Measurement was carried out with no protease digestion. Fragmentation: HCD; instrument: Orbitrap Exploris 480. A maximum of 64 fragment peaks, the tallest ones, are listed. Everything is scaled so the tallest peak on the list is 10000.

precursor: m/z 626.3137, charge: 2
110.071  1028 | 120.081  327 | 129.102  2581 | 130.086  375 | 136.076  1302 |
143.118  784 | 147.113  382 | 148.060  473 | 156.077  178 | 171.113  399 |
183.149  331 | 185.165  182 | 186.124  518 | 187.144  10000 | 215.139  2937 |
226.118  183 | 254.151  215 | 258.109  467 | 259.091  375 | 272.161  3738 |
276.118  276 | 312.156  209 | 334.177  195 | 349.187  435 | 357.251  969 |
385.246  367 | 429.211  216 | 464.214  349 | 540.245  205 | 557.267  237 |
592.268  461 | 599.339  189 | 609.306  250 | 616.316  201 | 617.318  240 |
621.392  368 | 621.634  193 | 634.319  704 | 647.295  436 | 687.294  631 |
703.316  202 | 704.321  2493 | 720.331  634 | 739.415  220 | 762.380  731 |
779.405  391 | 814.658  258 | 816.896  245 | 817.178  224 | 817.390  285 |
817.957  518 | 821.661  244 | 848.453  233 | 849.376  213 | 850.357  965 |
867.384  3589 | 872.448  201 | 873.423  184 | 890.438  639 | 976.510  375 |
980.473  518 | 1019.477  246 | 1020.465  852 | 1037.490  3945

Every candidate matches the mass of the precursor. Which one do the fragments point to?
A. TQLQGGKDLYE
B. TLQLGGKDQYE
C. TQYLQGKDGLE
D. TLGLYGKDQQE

Answer: D (TLGLYGKDQQE).

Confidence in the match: 0.99
Matched peaks: 136.076 [immonium Y] | 143.118 [int(LG-CO)] | 148.060 [y1] | 171.113 [int(LG)] | 186.124 [int(GK)] | 187.144 [a2] | 215.139 [b2] | 254.151 [b3-H2O] | 258.109 [y2-H2O] | 259.091 [y2-NH3] | 272.161 [b3] | 276.118 [y2] | 334.177 [int(GLY)] | 349.187 [int(YGK)] | 357.251 [a4] | 385.246 [b4] | 429.211 [int(GKDQ)] | 464.214 [int(YGKD)] | 647.295 [y5] | 687.294 [y6-NH3] | 704.321 [y6] | 848.453 [b8] | 849.376 [y7-H2O] | 850.357 [y7-NH3] | 867.384 [y7] | 976.510 [b9] | 980.473 [y8] | 1019.477 [y9-H2O] | 1020.465 [y9-NH3] | 1037.490 [y9]